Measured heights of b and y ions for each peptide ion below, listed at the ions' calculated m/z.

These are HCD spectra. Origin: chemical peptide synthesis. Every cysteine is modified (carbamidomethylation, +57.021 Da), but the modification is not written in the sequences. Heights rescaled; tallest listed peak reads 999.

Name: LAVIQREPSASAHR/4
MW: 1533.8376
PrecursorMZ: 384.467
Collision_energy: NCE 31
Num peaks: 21
175.119 490 y1
185.128 170 b2
192.111 20 y3^2+
235.627 70 y4^2+
271.146 30 y5^2+
284.197 20 b3
312.178 110 y2
363.188 40 y7^2+
383.215 100 y3
417.890 50 y11^3+
450.913 20 y12^3+
470.247 230 y4
505.760 120 y9^2+
541.284 160 y5
569.789 729 y10^2+
626.331 999 y11^2+
628.316 70 y6
675.865 60 y12^2+
711.384 30 y13^2+
725.369 90 y7
854.411 30 y8

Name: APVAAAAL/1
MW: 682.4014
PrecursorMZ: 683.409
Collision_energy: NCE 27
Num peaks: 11
169.097 80 b2
203.139 30 y2
268.166 350 b3
274.176 30 y3
339.203 619 b4
345.213 20 y4
410.240 809 b5
416.250 70 y5
481.277 999 b6
552.314 559 b7
612.372 30 y7

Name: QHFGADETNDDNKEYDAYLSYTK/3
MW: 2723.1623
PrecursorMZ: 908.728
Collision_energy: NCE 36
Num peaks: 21
147.113 457 y1
248.160 999 y2
266.125 599 b2
411.224 542 y3
413.193 342 b3
498.256 970 y4
611.340 542 y5
656.279 57 b6
774.403 257 y6
785.321 57 b7
845.440 371 y7
886.369 57 b8
960.467 314 y8
970.431 57 y16^2+
1034.953 57 y17^2+
1123.531 428 y9
1230.030 57 y21^2+
1252.573 314 y10
1344.509 86 b12
1380.668 29 y11
1494.711 57 y12

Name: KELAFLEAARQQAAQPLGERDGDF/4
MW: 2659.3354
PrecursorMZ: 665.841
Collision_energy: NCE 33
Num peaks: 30
166.086 290 y1
258.145 80 b2
281.113 40 y2
351.713 50 b6^2+
371.229 80 b3
416.234 80 b7^2+
442.266 140 b4
451.753 40 b8^2+
462.589 110 b12^3+
486.268 120 b13^3+
503.235 539 y9^2+
509.947 10 b14^3+
565.322 80 b10^2+
589.334 340 b5
609.263 80 y5
629.351 150 b11^2+
693.380 619 b12^2+
702.419 220 b6
728.899 779 b13^2+
738.305 70 y6
764.418 669 b14^2+
795.327 999 y7
828.447 420 b15^2+
831.461 90 b7
844.754 40 y23^3+
902.498 30 b8
908.411 250 y8
1005.464 979 y9
1129.636 20 b10
1133.522 30 y10

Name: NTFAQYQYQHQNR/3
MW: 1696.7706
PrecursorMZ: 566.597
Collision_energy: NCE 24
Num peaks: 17
216.098 200 b2
289.162 20 y2
363.166 50 b3
417.220 30 y3
423.204 30 y6^2+
434.203 20 b4
487.234 30 y7^2+
554.279 60 y4
568.765 210 y8^2+
632.794 210 y9^2+
668.313 709 y10^2+
682.338 30 y5
741.847 999 y11^2+
792.371 60 y12^2+
845.401 50 y6
973.460 30 y7
1136.523 20 y8

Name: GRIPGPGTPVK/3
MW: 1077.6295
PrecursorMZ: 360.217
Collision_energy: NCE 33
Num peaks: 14
147.113 270 y1
172.121 20 y3^2+
214.130 480 b2
246.181 100 y2
299.682 130 y6^2+
327.214 639 b3
343.234 509 y3
424.267 40 b4
444.282 80 y4
481.288 999 b5
501.303 190 y5
598.356 130 y6
635.362 60 b7
655.377 60 y7

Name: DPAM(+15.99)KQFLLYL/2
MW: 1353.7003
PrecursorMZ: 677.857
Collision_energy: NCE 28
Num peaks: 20
132.102 70 y1
213.087 70 b2
284.124 80 b3
295.165 999 y2
408.249 60 y3
417.694 90 b7^2+
431.159 120 b4
474.236 310 b8^2+
530.778 290 b9^2+
559.254 40 b5
612.310 130 b10^2+
620.344 40 y10^2+
687.313 60 b6
834.381 130 b7
924.555 40 y7
947.466 390 b8
1060.550 569 b9
1071.591 30 y8
1142.628 10 y9
1223.613 30 b10

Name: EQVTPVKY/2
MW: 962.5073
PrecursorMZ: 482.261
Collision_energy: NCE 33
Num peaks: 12
182.081 180 y1
253.652 70 y4^2+
258.108 320 b2
304.176 30 y5^2+
310.176 999 y2
357.177 50 b3
409.245 120 y3
458.225 30 b4
506.297 949 y4
555.277 20 b5
607.345 430 y5
706.413 170 y6